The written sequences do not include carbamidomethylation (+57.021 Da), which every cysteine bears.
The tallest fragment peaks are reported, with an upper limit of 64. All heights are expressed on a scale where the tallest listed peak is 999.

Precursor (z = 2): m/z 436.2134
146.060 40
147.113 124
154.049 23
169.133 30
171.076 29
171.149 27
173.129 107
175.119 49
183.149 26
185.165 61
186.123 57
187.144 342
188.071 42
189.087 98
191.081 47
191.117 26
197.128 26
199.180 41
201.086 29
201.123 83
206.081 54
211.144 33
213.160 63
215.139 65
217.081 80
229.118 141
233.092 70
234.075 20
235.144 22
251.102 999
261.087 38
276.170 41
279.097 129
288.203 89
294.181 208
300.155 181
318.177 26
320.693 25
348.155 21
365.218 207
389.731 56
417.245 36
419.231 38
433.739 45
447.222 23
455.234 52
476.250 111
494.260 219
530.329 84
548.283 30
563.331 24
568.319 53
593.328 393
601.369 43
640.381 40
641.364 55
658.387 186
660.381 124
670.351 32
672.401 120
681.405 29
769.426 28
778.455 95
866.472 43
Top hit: DYVEAFK - 0.99
Modifications: none
Elemental formula: C41H58N8O13
Theoretical neutral mass: 870.4123 Da
Precursor mass error: -0.1 ppm
Intensity explained: 50%
Bonds covered: 5 of 6
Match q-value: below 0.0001
Neutral mass: 870.412 Da
Peak assignments: y1 (147.113), y2 (294.181), y3 (365.218), y4 (494.260), y5 (593.328), b2 (279.097), y2-H2O (276.170), y4-H2O (476.250), b2-H2O (261.087), a2 (251.102), internal EA (201.086), internal VE (229.118), internal VEA (300.155), internal EAF (348.155), internal VEAF (447.222)
Likely co-fragmented peptide: SLAAIEIR (2+, m/z 436.76): y1 (175.119), b2 (201.123), y2 (288.203), y3 (417.245), y4 (530.329), y5 (601.369), y6 (672.401)

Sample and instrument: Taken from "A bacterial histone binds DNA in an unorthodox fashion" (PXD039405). Sample conditions: organism: Bdellovibrio bacteriovorus; material: cells; extract: whole cell extract; method: Q Exactive, HCD, 120 min gradient. The proteins had been digested by trypsin. Peptides were fragmented with HCD.